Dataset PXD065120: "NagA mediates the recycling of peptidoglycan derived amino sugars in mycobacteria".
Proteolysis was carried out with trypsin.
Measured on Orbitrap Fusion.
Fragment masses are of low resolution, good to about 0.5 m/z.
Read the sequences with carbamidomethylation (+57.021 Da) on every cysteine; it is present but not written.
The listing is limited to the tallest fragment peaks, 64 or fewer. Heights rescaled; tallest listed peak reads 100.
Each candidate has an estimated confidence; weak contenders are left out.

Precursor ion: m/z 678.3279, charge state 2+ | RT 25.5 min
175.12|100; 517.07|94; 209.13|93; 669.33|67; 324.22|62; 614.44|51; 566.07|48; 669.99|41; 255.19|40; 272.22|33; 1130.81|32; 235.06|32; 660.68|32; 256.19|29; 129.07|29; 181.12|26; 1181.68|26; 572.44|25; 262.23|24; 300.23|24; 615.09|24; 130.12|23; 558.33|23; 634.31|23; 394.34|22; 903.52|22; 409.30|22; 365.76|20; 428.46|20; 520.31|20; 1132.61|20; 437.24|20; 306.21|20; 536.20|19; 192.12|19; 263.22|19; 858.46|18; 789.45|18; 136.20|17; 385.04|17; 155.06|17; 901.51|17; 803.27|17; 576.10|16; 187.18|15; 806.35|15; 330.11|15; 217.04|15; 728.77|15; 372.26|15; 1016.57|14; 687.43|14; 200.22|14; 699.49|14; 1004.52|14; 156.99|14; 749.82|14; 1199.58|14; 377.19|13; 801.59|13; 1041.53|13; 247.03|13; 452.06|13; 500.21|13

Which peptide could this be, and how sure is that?
AHDLVNEMRDR [firm, 98%]

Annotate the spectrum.
y1: 175.12
y8 2+: 517.07
b2: 209.13
b3: 324.22
b4: 437.24
b5: 536.20
b10: 1181.68
y2-H2O: 272.22
y7-H2O: 901.51
b3-H2O: 306.21
a2: 181.12
a4: 409.30
p-H2O 2+: 669.33

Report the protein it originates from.
Aminotransferase class III (MSMEI_0766, I7G2D5), residues 388 to 398.

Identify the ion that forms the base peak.
m/z 175.12 is y1: the last residue (R), charge 1+.

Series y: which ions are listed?
y1 and y8.